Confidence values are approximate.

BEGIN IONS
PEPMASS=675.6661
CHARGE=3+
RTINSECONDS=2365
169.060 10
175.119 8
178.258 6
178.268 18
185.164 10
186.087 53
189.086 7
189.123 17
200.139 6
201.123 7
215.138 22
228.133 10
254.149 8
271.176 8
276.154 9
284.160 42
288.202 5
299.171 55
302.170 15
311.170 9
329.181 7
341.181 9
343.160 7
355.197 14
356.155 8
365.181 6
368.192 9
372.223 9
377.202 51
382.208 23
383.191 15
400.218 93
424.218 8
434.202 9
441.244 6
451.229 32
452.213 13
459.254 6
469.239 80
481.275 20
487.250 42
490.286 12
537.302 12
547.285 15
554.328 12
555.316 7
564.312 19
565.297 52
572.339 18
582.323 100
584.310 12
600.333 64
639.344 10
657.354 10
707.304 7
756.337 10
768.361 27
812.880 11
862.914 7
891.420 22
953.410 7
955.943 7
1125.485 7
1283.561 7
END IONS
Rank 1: TSLVIVESADNQPETHER, probable
Calculated monoisotopic mass: 2023.9811 Da
Error: -2.3 ppm
Intensity explained: 11%
Cleavages seen: 8 of 17
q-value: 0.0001
From protein: Ankyrin 2 (ANK2, A0A2I3MZ30)
Order taken from the database: T1-S2, V6-E7, S8-A9, D10-Q12, P13-E17
Fragment assignments: 175.119: y1 | 768.361: y6 | 1125.485: y9 | 1283.561: y11 | 756.337: y13++ | 812.880: y14++ | 189.086: b2 | 302.170: b3 | 284.160: b3-H2O

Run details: Sample conditions: organism: Papio (baboon). Cleavage enzyme: trypsin. The instrument in this experiment was Orbitrap Fusion Lumos; ions were fragmented by HCD.